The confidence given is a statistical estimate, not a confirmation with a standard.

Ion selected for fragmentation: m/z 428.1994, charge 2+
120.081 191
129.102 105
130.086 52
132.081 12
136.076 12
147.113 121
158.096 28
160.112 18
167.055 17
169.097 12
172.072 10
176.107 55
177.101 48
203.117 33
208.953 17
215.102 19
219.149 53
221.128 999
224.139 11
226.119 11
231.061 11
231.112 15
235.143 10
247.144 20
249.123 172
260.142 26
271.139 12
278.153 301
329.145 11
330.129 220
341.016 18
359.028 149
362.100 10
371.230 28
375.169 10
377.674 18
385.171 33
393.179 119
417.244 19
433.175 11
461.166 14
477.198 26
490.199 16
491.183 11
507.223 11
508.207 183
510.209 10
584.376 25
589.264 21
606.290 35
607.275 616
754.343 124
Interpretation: TFVDN[Deamidated]MK (high)
Monoisotopic mass: 854.3844 Da
Matched intensity: 84%
Bond coverage: 6 of 6
Protein's organism: Homo sapiens
Precursor neutral mass: 854.384 Da
Peaks accounted for:
- 120.081: imm(F)
- 129.102: y1-18
- 130.086: y1-17
- 147.113: y1
- 215.102: internal VD
- 219.149: internal FV-28
- 221.128: a2
- 231.061: internal DN[Deamidated]
- 231.112: b2-18
- 247.144: internal FV
- 249.123: b2
- 260.142: y2-18
- 278.153: y2
- 330.129: internal VDN[Deamidated]
- 362.100: internal DN[Deamidated]M
- 375.169: y3-18
- 377.674: y6^2
- 393.179: y3
- 461.166: internal VDN[Deamidated]M
- 477.198: internal FVDN[Deamidated]
- 490.199: y4-18
- 491.183: y4-17
- 508.207: y4
- 589.264: y5-18
- 607.275: y5
- 754.343: y6

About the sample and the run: organism=Homo sapiens. Proteins were proteolysed with trypsin. Fragmentation used: HCD.